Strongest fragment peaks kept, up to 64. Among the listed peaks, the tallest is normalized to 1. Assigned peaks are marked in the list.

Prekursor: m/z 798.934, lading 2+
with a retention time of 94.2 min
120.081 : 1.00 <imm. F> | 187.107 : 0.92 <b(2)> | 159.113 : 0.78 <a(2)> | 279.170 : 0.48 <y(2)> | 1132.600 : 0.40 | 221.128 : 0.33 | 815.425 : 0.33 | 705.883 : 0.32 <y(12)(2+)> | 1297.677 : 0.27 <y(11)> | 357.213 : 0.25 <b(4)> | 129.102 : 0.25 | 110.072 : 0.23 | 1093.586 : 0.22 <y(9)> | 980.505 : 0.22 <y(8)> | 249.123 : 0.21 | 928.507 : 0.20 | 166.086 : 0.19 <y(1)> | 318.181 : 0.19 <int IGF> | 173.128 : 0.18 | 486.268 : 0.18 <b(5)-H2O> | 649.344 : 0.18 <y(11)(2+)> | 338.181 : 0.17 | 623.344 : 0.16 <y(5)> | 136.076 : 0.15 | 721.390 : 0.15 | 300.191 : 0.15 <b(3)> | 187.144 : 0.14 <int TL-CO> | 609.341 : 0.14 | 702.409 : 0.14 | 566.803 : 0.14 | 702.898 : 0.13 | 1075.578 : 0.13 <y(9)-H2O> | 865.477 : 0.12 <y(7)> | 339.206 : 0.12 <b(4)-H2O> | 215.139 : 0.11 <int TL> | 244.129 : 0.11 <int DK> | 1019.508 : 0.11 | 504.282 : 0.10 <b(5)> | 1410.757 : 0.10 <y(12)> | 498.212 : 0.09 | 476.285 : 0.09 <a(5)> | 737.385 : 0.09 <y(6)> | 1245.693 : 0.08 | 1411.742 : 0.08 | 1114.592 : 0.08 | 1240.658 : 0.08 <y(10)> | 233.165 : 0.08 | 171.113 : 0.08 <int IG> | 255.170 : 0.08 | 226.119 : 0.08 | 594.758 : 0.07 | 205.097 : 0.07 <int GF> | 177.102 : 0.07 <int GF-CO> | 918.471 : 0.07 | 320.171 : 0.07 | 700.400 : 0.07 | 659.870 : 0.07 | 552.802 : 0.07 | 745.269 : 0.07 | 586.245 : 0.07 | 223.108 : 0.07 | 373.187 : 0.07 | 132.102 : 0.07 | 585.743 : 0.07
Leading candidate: SVIGFIDKNKDTLF (very high)
Modifications: none
Cleavages seen: 10 of 13
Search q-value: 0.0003
Observed mass: 1595.853 Da

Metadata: The sample was obtained from Homo sapiens. For digestion, chymotrypsin was used. The measurements used Q Exactive Plus as the mass spectrometer and HCD for fragmentation.